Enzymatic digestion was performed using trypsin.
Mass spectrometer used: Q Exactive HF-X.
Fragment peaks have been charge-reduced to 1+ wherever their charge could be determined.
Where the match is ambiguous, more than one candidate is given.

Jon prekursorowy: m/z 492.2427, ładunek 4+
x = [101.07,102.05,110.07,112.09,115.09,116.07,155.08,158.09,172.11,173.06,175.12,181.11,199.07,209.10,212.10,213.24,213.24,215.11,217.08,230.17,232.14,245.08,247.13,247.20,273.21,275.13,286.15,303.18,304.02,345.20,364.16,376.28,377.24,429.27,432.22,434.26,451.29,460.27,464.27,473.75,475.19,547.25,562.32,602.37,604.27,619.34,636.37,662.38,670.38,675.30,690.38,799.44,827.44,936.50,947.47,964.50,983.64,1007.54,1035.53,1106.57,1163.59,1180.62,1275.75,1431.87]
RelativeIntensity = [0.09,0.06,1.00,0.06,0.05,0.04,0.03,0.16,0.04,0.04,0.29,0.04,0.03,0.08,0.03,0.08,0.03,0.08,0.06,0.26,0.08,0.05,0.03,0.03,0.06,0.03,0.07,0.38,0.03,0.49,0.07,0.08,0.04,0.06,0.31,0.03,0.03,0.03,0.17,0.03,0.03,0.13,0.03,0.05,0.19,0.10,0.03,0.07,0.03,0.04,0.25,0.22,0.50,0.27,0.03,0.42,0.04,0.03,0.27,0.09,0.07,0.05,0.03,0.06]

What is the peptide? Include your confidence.
[TMT6plex]-FGQGAHHAAGQAGN[Deamidated]EAGR, probability 0.99

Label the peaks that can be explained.
imm Q = 101.07; imm E = 102.05; imm H = 110.07; imm R-NH3 = 112.09; y1-NH3 = 158.09; internal GN[Deamidated] = 173.06; y1 = 175.12; internal AH-CO = 181.11; internal AH = 209.10; y2-NH3 = 215.11; internal N[Deamidated]E-CO = 217.08; intact tag = 230.17; y2 = 232.14; internal N[Deamidated]E = 245.08; internal HH-CO = 247.13; internal HH = 275.13; y3-NH3 = 286.15; y3 = 303.18; b1 = 377.24; y4 = 432.22; b2 = 434.26; b7-H2O^2 = 473.75; y5 = 547.25; b3 = 562.32; y6 = 604.27; b4 = 619.34; a5 = 662.38; y7 = 675.30; b5 = 690.38; a6 = 799.44; b6 = 827.44; a7 = 936.50; b7-NH3 = 947.47; b7 = 964.50; a8 = 1007.54; b8 = 1035.53; b9 = 1106.57; b10 = 1163.59

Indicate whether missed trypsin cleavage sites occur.
No, none.

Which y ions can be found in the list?
y1, y2, y3, y4, y5, y6 and y7.

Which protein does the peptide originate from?
Suprabasin (SBSN, Q6UWP8), residues 242 to 259.